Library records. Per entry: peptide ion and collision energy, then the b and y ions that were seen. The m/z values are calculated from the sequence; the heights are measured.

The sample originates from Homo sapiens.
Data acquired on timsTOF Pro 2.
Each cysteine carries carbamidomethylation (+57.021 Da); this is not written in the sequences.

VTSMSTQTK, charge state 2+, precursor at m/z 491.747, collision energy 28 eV
{248.1605, 12} [y2+]
{288.1554, 43} [b3+]
{376.2191, 33} [y3+]
{477.2668, 49} [y4+]
{506.2279, 24} [b5+]
{564.2988, 67} [y5+]
{695.3392, 39} [y6+]
{782.3713, 100} [y7+]
{883.4189, 28} [y8+]

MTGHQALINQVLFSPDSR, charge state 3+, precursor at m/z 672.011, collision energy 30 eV
{262.1510, 48} [y2+]
{281.1350, 64} [y5++]
{370.1814, 46} [b7++]
{426.7234, 53} [b8++]
{474.2307, 37} [y4+]
{483.7449, 45} [b9++]
{524.7747, 19} [y9++]
{547.7742, 94} [b10++]
{555.2344, 10} [b5+]
{561.2627, 72} [y5+]
{581.7962, 41} [y10++]
{597.3084, 66} [b11++]
{626.2715, 79} [b6+]
{653.8505, 47} [b12++]
{708.3311, 100} [y6+]
{727.3846, 18} [b13++]
{739.3556, 40} [b7+]
{821.4152, 97} [y7+]
{852.4396, 14} [b8+]
{920.4565, 26} [b17++]
{920.4836, 26} [y8+]
{966.4825, 40} [b9+]
{1048.5422, 11} [y9+]
{1094.5411, 21} [b10+]

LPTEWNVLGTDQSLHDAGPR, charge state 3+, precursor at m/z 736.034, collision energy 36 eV
{272.1717, 63} [y2+]
{312.1918, 17} [b3+]
{326.6617, 56} [y6++]
{329.1932, 36} [y3+]
{383.2037, 19} [y7++]
{400.2303, 42} [y4+]
{426.7198, 24} [y8++]
{441.2344, 50} [b4+]
{490.7491, 48} [y9++]
{515.2573, 42} [y5+]
{598.7864, 48} [y11++]
{627.2971, 100} [y12++]
{627.3137, 27} [b5+]
{652.3162, 69} [y6+]
{683.8391, 34} [y13++]
{733.3734, 17} [y14++]
{741.3566, 19} [b6+]
{765.4002, 8} [y7+]
{790.3948, 43} [y15++]
{840.4250, 28} [b7+]
{852.4323, 8} [y8+]
{883.4344, 100} [y16++]
{903.9365, 31} [b16++]
{939.4551, 37} [b17++]
{947.9557, 17} [y17++]
{953.5091, 20} [b8+]
{980.4908, 8} [y9+]
{998.4796, 36} [y18++]
{1016.4922, 11} [b19++]
{1047.0060, 39} [y19++]
{1095.5178, 10} [y10+]
{1196.5654, 30} [y11+]
{1253.5869, 20} [y12+]

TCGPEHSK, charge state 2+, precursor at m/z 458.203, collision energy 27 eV
{262.0856, 22} [b2+]
{371.2037, 18} [y3+]
{500.2463, 23} [y4+]
{597.2991, 44} [y5+]
{654.3206, 100} [y6+]
{682.2614, 18} [b6+]
{814.3512, 38} [y7+]

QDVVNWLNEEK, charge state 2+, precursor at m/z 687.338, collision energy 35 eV
{244.0928, 47} [b2+]
{276.1554, 100} [y2+]
{343.1612, 74} [b3+]
{405.1980, 22} [y3+]
{442.2296, 22} [b4+]
{519.2409, 38} [y4+]
{556.2725, 12} [b5+]
{632.3250, 39} [y5+]
{742.3519, 30} [b6+]
{818.4043, 26} [y6+]
{932.4472, 93} [y7+]
{1031.5156, 40} [y8+]

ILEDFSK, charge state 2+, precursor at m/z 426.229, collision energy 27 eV
{227.1754, 24} [b2+]
{234.1448, 29} [y2+]
{381.2133, 31} [y3+]
{496.2402, 68} [y4+]
{625.2828, 75} [y5+]
{738.3668, 100} [y6+]